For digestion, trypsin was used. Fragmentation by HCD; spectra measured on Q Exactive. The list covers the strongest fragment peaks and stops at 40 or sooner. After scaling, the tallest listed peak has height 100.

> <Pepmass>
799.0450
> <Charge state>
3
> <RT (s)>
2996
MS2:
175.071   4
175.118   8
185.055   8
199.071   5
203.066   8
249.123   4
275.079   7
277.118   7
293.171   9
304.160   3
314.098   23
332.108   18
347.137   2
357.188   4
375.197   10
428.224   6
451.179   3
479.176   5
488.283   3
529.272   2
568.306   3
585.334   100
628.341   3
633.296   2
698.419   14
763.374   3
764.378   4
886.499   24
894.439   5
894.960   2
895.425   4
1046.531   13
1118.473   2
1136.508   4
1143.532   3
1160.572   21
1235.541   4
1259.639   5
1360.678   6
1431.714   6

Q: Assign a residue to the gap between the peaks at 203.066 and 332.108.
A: With a residue mass of 129.043, glutamate (E) matches the gap of 129.042.

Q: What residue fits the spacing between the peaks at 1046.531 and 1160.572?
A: The two peaks differ by 114.041; this matches asparagine (N), residue mass 114.043.

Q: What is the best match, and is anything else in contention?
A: DSEFEGGK[GG]ATVNC[Carbamidomethyl]STIPIAER
Reliability: 99%

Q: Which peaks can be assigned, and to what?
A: 585.334 (y5) | 886.499 (y8) | 314.098 (b3-H2O) | 1160.572 (y10) | 332.108 (b3) | 698.419 (y6) | 1046.531 (y9) | 375.197 (y3) | 293.171 (y5 2+) | 203.066 (b2) | 175.118 (y1) | 185.055 (b2-H2O) | 275.079 (int(NC[Carbamidomethyl])) | 277.118 (int(EF)) | 1360.678 (y12) | 1431.714 (y13) | 428.224 (int(GGK[GG]A)) | 1259.639 (y11) | 479.176 (b4) | 249.123 (int(EF-CO)) | 357.188 (y3-H2O) | 175.071 (a2) | 1235.541 (b11) | 488.283 (y4) | 568.306 (y5-NH3) | 451.179 (a4) | 304.160 (y2) | 1143.532 (y10-NH3) | 1118.473 (b10-H2O)

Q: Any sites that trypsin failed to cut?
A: Missed sites: 0.

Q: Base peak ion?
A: The peak at m/z 585.334 is y5: the last 5 residues (PIAER), charge 1+.